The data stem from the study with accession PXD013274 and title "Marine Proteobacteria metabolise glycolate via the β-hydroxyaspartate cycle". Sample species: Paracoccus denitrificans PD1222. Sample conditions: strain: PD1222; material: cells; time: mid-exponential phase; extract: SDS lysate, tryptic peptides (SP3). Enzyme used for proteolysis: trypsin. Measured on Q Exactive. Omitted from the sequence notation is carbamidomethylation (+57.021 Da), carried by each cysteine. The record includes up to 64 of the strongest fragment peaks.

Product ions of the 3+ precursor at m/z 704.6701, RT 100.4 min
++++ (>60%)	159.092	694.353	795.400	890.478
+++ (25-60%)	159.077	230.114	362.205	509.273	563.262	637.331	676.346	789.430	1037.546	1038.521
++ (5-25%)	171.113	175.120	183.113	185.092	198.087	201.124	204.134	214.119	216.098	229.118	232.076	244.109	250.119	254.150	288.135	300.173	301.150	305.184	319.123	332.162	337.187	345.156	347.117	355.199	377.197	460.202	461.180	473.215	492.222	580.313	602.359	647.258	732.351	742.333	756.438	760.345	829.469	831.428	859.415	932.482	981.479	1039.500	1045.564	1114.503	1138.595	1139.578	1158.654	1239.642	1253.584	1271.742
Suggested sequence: TGAACWLVNTGWTGGAFGTGK
Assignment confidence: 0.99
Modifications: only the fixed ones
Chemical formula: C94H138N26O28S
Mass error: -0.5 ppm
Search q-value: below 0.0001
Fragment assignments: {"y2": 204.134, "y3": 305.184, "y4": 362.205, "y5": 509.273, "y6": 580.313, "y7": 637.331, "y8": 694.353, "y9": 795.400, "y10": 981.479, "y13": 1253.584, "b2": 159.077, "b3": 230.114, "b4": 301.150, "b5": 461.180, "b6": 647.258, "b7": 760.345, "b8": 859.415, "y8-H2O": 676.346, "b7-H2O": 742.333, "b11-NH3": 1114.503, "a7": 732.351, "NT-H2O internal": 198.087, "VN internal": 214.119, "NT internal": 216.098, "AC internal": 232.076, "GW internal": 244.109, "WT internal": 288.135, "WL internal": 300.173, "CW-CO internal": 319.123, "TGW internal": 345.156, "CW internal": 347.117, "CWL internal": 460.202, "imm W": 159.092}